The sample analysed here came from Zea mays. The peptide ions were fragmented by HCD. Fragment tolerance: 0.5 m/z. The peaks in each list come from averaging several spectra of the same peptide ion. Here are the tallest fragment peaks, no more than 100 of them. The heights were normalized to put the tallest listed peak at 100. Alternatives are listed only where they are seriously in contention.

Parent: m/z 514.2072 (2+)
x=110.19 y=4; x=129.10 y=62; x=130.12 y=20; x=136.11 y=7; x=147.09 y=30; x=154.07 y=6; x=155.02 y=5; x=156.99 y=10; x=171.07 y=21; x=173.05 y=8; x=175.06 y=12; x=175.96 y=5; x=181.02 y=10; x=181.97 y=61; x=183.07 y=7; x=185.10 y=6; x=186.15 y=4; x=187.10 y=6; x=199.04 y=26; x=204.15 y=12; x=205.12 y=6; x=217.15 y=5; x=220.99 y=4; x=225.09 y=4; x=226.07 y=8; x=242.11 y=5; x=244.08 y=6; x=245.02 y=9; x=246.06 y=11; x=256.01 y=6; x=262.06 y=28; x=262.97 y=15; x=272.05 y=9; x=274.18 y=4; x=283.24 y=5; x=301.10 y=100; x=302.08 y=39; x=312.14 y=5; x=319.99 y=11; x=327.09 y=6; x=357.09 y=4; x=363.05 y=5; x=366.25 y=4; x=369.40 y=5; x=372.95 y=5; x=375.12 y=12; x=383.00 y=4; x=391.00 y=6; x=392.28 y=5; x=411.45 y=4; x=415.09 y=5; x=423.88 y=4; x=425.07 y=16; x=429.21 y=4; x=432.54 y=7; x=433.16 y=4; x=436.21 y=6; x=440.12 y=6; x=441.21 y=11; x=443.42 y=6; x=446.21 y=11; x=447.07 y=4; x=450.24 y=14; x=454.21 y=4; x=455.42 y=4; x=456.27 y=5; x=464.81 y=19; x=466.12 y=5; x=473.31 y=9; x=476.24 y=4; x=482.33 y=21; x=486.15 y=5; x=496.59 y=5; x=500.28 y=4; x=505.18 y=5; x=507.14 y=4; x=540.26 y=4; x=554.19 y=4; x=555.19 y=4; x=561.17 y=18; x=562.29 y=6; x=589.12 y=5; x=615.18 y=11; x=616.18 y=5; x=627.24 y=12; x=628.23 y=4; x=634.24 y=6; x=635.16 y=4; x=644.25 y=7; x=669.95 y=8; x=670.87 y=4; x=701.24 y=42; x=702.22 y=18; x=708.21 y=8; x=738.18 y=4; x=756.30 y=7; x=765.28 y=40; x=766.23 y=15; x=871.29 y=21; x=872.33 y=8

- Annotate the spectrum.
  y1-H2O 129.10; y1 147.09; y2-H2O 244.08; b2-H2O or y2-NH3 245.02; y2 262.06; b2 262.97; b3 319.99; y3 375.12; y4-NH3 429.21; y4 446.21; y4 isotope 447.07; y5 561.17; y5 isotope 562.29; y6 708.21; y7 765.28

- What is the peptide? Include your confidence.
  DM(+15.99)GM(+15.99)DALDK
Assignment confidence: 0.99

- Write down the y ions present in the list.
  y1, y2, y3, y4, y5, y6 and y7.